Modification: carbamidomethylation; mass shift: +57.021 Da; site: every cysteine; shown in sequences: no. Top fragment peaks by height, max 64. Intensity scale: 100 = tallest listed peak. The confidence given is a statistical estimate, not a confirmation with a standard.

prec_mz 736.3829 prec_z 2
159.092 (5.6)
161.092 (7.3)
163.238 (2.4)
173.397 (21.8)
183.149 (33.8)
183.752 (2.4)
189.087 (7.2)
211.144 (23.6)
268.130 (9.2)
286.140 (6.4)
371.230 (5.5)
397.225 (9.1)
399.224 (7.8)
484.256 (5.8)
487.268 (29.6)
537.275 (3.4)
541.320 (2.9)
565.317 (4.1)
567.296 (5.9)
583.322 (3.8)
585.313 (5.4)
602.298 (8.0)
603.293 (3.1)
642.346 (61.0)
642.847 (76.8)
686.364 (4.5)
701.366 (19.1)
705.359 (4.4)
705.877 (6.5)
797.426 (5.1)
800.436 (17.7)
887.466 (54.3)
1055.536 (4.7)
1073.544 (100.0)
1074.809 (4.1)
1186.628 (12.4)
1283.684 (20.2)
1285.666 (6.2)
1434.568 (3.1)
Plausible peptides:
* TSPIWSVVDGPWK - 99%
Formula: C70H102N16O19
Calculated mass: 1470.7507 Da
Matched intensity: 89%
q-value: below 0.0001
Observed mass: 1470.751 Da
Fragment matches:
159.092: imm. W
161.092: a2
183.149: int. PI-CO
189.087: b2
211.144: int. PI
268.130: b3-H2O
286.140: b3
371.230: a4
397.225: int. PIW
399.224: b4
484.256: int. SPIW
487.268: y4
537.275: y9(2+)
567.296: b5-H2O
583.322: int. PIWSV
585.313: b5
602.298: y5
642.346: y11(2+)
642.847: y11(2+)+i
701.366: y6
800.436: y7
887.466: y8
1055.536: y9-H2O
1073.544: y9
1186.628: y10
1283.684: y11

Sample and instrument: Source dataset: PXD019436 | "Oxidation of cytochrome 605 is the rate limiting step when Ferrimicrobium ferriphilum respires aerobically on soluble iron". The biological material was derived from Ferrimicrobium acidiphilum DSM 19497. Experimental condition: run type: fraction series; strain: DSM 19497; material: cells; fraction: basic reverse phase fraction 02. The peptides result from digestion with trypsin. Fragment spectra were generated by HCD and measured on Orbitrap Fusion.